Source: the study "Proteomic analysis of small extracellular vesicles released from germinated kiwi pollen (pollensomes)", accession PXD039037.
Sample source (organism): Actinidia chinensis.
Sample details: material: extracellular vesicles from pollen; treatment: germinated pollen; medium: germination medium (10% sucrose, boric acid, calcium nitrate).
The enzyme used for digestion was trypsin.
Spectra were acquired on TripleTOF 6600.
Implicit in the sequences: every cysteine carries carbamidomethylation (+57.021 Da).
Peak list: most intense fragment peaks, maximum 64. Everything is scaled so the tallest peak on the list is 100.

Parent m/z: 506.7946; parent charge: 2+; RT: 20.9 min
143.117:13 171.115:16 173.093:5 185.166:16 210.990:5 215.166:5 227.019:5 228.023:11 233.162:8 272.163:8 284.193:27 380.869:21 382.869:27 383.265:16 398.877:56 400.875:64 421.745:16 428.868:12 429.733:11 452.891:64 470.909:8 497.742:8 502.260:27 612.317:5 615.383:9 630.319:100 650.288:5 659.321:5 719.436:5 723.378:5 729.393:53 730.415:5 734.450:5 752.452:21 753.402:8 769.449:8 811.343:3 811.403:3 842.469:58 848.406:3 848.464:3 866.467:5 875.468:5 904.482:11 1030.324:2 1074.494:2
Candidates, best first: {"AVLVQTEPR": "99%"}
PTMs: none; Elemental formula: C44H77N13O14; Precursor error: +3.3 ppm; Intensity explained: 43%; Neutral mass: 1011.575 Da
Peak identities: 630.32 y5 | 842.47 y7 | 729.39 y6 | 284.19 b3 | 502.26 y4 | 171.12 b2 | 383.27 b4 | 421.75 y7(2+) | 143.12 a2 | 612.32 y5-H2O